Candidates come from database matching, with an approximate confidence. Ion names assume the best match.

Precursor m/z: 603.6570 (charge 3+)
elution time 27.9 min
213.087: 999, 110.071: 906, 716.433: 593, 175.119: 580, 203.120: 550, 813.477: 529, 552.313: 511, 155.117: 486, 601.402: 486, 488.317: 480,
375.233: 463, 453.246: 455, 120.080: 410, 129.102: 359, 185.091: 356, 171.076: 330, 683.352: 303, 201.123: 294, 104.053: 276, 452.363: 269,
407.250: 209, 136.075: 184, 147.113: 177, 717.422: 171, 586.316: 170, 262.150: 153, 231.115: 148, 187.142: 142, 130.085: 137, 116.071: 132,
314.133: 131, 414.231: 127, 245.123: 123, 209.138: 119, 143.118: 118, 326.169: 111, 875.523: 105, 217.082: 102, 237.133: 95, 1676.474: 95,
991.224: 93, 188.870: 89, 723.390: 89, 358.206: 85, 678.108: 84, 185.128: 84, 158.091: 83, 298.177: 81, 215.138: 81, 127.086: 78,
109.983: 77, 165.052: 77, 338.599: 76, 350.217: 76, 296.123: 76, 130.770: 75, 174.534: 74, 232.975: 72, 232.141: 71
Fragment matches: 175.12 [y1 +R], 262.15 [y2 +S], 375.23 [y3 +L], 488.32 [y4 +L], 601.40 [y5 +I], 716.43 [y6 +D], 813.48 [y7 +P], 407.25 [y7^2+], 453.25 [b4], 552.31 [b5 +V], 683.35 [b6 +M], 158.09 [y1-17], 245.12 [y2-17], 358.21 [y3-17], 185.09 [b2-18], 298.18 [b3-18], 187.14 [int. TI-28], 201.12 [int. LS], 203.12 [int. VM-28], 209.14 [int. HV-28], 213.09 [int. PD], 215.14 [int. TI], 217.08 [int. DT], 231.12 [int. VM], 237.13 [int. HV], 296.12 [int. PDT-18], 314.13 [int. PDT], 326.17 [int. PDI], 350.22 [int. IHV], 104.05 [imm. M], 110.07 [imm. H]
Call: TTIHVMPDTPDILLSR 99%
Modifications: none
Calculated mass: 1807.9502 Da
Share of listed intensity explained: 69%
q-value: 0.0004
From protein: Nebulin (NEB, P20929)
Position in protein: 1758-1773
Species: Homo sapiens
Order not fixed by the main ion series: T1-H4, P7-T9

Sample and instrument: The origin of the sample is Homo sapiens. Explants labelled with 13C6-lysine 18-24 h; cryo-milled tissue optionally chondroitinase ABC treated, sequential GnHCl then RapiGest extraction, FASP tryptic digestion; label-free LC-MS/MS on Q Exactive. Experimental condition: material: normal palmar fascia explant tissue; clinical group: normal (carpal tunnel surgery control). Enzymatic digestion was performed using trypsin. Run on Q Exactive.